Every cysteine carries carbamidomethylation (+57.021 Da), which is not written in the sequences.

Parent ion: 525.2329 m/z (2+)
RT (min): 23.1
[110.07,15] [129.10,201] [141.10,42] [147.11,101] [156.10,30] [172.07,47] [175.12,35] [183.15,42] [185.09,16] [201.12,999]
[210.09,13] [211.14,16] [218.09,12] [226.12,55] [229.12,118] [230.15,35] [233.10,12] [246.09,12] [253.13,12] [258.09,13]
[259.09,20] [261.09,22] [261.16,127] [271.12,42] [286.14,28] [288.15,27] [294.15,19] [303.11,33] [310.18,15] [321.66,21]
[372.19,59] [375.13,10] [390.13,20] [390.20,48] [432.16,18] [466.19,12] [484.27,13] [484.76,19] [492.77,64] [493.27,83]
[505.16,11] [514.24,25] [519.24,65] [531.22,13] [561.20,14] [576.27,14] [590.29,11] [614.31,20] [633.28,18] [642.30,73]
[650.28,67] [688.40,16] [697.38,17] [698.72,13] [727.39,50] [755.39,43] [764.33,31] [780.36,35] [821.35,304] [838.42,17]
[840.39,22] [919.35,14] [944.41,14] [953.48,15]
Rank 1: DLGNMEENK [confident, 99%]
PTMs: none
Formula: C41H68N12O18S
Cleavages seen: 7 of 8
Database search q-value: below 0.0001
Species: Homo sapiens
Stretches of unproven order: D1-L2
Annotation: y1-H2O 129.10, y1 147.11, int GN 172.07, a2 201.12, int NM-CO 218.09, b2 229.12, int ME-CO 233.10, int NM 246.09, int EE 259.09, int ME 261.09, y2 261.16, b3 286.14, int GNM 303.11, y3-H2O 372.19, int MEE 390.13, y3 390.20, int GNME 432.16, y4 519.24, b5 531.22, y5 650.28, y6 764.33, y7 821.35

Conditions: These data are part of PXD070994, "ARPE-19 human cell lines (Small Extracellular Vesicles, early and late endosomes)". The specimen is from Homo sapiens. Sample details: strain: ARPE-19; material: late endosomes; genotype: wild type. Digest: trypsin. Note that the instrument was Q Exactive HF.